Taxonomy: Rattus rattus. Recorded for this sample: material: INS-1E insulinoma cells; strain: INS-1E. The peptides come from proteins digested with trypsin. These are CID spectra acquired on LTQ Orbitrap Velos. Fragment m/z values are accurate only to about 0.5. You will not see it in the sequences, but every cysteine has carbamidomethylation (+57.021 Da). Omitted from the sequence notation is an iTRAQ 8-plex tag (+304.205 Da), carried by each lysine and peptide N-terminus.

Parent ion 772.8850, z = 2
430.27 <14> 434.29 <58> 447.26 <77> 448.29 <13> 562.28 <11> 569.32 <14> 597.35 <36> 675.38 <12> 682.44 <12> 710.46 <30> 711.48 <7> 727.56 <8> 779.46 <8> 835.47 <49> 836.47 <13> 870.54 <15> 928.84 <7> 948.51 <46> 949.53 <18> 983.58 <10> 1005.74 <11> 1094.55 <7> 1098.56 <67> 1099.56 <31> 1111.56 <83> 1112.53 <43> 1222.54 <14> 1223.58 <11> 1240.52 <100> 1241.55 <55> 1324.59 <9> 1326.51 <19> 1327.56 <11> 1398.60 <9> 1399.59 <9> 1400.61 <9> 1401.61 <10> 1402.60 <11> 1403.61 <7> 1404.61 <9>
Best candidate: EYLCLDNSAR, 99%
PTMs: only the fixed ones | Calculated mass: 1543.7607 Da | Precursor error: -3.4 ppm | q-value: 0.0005 | Protein: hyaluronoglucosaminidase (Cemip2, A0A0G2JZA7) | Residues: 747-756
Matched peaks:
430.27 <14>(y(4)-NH3+) 434.29 <58>(b(1)+) 447.26 <77>(y(4)+) 448.29 <13>(y(4)+ iso1) 562.28 <11>(y(5)+) 569.32 <14>(a(2)+) 597.35 <36>(b(2)+) 675.38 <12>(y(6)+) 682.44 <12>(a(3)+) 710.46 <30>(b(3)+) 711.48 <7>(b(3)+ iso1) 727.56 <8>(none) 779.46 <8>(none) 835.47 <49>(y(7)+) 836.47 <13>(y(7)+ iso1) 870.54 <15>(b(4)+) 928.84 <7>(none) 948.51 <46>(y(8)+) 949.53 <18>(y(8)+ iso1) 983.58 <10>(b(5)+) 1005.74 <11>(none) 1094.55 <7>(y(9)-NH3+) 1098.56 <67>(b(6)+) 1099.56 <31>(b(6)+ iso1) 1111.56 <83>(y(9)+) 1112.53 <43>(y(9)+ iso1) 1222.54 <14>(none) 1223.58 <11>(none) 1240.52 <100>(none) 1241.55 <55>(none) 1324.59 <9>(none) 1326.51 <19>(none) 1327.56 <11>(none) 1398.60 <9>(none) 1399.59 <9>(none) 1400.61 <9>(none) 1401.61 <10>(none) 1402.60 <11>(none) 1403.61 <7>(none) 1404.61 <9>(none)